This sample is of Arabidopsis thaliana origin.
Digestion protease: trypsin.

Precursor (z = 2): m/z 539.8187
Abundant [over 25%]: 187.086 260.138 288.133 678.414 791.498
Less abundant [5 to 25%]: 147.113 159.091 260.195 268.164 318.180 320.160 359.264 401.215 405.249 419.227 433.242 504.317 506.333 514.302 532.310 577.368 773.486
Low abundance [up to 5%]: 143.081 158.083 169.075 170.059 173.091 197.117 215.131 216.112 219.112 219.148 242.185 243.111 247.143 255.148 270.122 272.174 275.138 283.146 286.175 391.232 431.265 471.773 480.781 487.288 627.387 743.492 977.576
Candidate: TWLTAFVLK
Conf.: 99%
Alternatives: nothing close
Molecular formula: C54H83N11O12
Calculated mass: 1077.6223 Da
Species: Bos taurus
Peptide ends: one end was not made by the enzyme
Peak identities:
- 147.113: y1
- 159.091: imm. W
- 173.091: int TA
- 219.112: int AF
- 219.148: int FV-28
- 242.185: y2-18
- 247.143: int FV
- 260.138: a2
- 260.195: y2
- 268.164: int LTA-18
- 270.122: b2-18
- 286.175: int LTA
- 288.133: b2
- 318.180: int AFV
- 320.160: int TAF
- 359.264: y3
- 401.215: b3
- 419.227: int TAFV
- 431.265: int AFVL
- 433.242: int LTAF
- 480.781: y8-17^2
- 506.333: y4
- 577.368: y5
- 678.414: y6
- 773.486: y7-18
- 791.498: y7
- 977.576: y8